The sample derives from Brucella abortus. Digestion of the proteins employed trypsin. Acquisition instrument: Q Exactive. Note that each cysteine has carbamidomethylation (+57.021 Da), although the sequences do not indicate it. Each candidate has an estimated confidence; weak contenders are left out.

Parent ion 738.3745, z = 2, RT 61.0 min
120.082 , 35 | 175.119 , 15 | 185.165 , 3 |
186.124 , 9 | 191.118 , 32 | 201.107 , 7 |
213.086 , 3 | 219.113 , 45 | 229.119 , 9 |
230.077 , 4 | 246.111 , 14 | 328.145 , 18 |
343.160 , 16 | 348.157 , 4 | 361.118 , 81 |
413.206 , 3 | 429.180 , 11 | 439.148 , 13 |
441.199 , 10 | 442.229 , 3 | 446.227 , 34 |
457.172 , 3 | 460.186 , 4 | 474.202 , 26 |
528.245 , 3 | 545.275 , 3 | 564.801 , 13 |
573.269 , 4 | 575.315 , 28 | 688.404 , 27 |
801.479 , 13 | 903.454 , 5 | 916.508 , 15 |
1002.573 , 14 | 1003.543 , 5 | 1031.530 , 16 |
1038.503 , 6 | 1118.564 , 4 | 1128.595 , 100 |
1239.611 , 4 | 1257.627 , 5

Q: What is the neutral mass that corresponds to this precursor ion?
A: Multiplying (m/z − 1.00728) by 2 gives a neutral mass of 1474.734 Da.

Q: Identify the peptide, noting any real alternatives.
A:
#1 FAEPDDLIETVAR, probability 99%

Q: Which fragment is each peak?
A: 120.082 Imm-F | 175.119 y1 | 191.118 a2 | 213.086 int(PD) | 219.113 b2 | 229.119 int(DL) | 348.157 b3 | 441.199 int(PDDL) | 564.801 y10²⁺ | 575.315 y5 | 688.404 y6 | 801.479 y7 | 916.508 y8 | 1031.530 y9 | 1128.595 y10 | 1239.611 y11-H2O | 1257.627 y11

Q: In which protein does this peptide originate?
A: D-erythrulose 1-phosphate 3-epimerase (eryC, Q2YIQ3), residues 16 to 28.

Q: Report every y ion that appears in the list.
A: y1, y5, y6, y7, y8, y9, y10 and y11.